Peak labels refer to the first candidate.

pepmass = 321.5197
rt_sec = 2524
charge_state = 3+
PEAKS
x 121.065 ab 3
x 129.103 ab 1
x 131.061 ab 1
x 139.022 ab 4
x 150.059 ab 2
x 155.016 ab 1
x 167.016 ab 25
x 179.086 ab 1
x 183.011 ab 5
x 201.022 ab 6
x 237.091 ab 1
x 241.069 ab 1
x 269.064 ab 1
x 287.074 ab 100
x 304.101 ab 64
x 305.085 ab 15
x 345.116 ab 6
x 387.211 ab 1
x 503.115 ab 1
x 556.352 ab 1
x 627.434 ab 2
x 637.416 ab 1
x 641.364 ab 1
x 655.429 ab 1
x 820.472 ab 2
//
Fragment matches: 820.472 = y7 | 150.059 = y1 | 237.091 = y2
Proposed peptide: AASLRKVSM (confidence 0.85); else something unlisted (confidence 0.15)
Elemental formula: C40H75N13O12S
Error: -0.6 ppm
Bonds covered: 3 of 8
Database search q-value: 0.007
Species: Homo sapiens
Measured neutral mass: 961.537 Da
Stretches of unproven order: S3-V7

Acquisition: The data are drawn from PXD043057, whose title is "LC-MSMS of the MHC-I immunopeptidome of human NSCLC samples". The specimen is from Homo sapiens. Proteogenomic study of the MHC class I immunopeptidome of primary non-small cell lung cancer tumors, using sample-specific RNA-seq databases to identify MHC I-associated peptides and classify them as mutated or unmutated tumor antigens. All runs are tumor samples from individual patients, some injected twice, with no treatment or control groups. Take into account that no protease digestion was applied to these peptides. The peptides were measured on orbitrap.